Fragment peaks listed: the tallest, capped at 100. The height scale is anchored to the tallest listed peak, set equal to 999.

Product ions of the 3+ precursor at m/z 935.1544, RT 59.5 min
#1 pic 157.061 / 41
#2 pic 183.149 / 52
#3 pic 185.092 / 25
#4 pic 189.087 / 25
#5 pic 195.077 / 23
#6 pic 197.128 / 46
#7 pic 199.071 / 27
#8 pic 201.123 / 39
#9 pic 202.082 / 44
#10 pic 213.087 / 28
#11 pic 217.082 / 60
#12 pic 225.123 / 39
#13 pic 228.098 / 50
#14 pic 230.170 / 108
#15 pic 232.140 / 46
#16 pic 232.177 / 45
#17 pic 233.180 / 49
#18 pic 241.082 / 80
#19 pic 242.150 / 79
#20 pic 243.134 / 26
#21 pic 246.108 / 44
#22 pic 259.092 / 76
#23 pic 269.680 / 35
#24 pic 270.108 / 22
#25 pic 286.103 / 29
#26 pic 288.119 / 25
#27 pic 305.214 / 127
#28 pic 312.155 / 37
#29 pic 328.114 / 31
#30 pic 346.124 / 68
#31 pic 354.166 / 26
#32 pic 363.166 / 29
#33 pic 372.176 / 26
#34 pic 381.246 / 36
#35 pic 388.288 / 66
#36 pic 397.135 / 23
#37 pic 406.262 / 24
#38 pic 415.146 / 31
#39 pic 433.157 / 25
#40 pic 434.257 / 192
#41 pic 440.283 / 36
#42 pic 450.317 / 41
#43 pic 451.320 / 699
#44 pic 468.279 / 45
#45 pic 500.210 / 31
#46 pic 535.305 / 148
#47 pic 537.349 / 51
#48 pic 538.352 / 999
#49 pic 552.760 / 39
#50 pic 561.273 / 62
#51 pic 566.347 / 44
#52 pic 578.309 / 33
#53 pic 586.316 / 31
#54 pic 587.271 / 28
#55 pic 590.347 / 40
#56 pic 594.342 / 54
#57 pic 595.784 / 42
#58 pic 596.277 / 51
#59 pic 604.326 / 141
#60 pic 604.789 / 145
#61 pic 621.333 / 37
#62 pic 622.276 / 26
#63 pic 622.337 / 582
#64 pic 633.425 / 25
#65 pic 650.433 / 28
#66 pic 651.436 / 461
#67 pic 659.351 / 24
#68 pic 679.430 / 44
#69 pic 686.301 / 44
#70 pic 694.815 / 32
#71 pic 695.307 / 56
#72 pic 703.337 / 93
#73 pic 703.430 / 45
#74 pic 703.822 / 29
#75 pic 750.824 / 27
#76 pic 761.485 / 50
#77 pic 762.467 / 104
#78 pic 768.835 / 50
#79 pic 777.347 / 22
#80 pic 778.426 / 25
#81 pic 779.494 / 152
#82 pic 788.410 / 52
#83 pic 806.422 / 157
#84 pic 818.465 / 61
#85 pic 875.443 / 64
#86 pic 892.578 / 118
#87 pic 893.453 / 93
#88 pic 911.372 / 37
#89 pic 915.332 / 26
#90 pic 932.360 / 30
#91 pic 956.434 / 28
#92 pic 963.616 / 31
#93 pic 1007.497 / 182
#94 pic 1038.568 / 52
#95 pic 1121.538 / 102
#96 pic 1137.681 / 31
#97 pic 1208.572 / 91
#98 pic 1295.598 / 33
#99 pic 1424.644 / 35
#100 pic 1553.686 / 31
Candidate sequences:
- (tmtpro)-ETSPSSNNSSEELSSALQLSK(tmtpro), probability 99%
Modified residues: a TMTpro tag on the N-terminus and a TMTpro tag on K21; Calculated monoisotopic mass: 2802.4380 Da; Precursor mass error: +1.2 ppm; Intensity explained: 72%; Bonds covered: 18 of 20; Taxon: Rattus norvegicus; Observed mass: 2802.441 Da; Order not fixed by the main ion series: P4-S5
Annotation:
int SP: 185.09
int TS: 189.09
int SE-H2O: 199.07
int LS: 201.12
int SN: 202.08
int SE: 217.08
int EL-H2O: 225.12
int SSA-H2O: 228.10
int EE-H2O: 241.08
int LQ: 242.15
int EL: 243.13
int SSA: 246.11
int EE: 259.09
y2++: 269.68
cleaved tag: 305.21
int SEE-H2O: 328.11
int SEE: 346.12
int EEL-H2O: 354.17
int EEL: 372.18
y4-H2O++: 381.25
a1: 406.26
int SSEE: 433.16
b1: 434.26
y1: 451.32
int PSSNN: 500.21
b2: 535.31
y2: 538.35
a3: 594.34
b3-H2O: 604.33
b3: 622.34
y3-H2O: 633.43
y3: 651.44
y4-H2O: 761.49
y4-NH3: 762.47
a5: 778.43
y4: 779.49
b5-H2O: 788.41
b5: 806.42
b6-H2O: 875.44
y5: 892.58
b6: 893.45
y6: 963.62
b7: 1007.50
b8: 1121.54
y8: 1137.68
b9: 1208.57
b10: 1295.60
b11: 1424.64
b12: 1553.69

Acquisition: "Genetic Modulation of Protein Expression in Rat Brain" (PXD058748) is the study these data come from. Taxonomy: Rattus norvegicus. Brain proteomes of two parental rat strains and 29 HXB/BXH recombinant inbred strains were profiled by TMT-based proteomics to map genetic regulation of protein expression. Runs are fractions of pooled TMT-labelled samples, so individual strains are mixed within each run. Conditions of this sample: material: whole brain. The digestion used trypsin. Instrument: Orbitrap Fusion (fragmentation by HCD).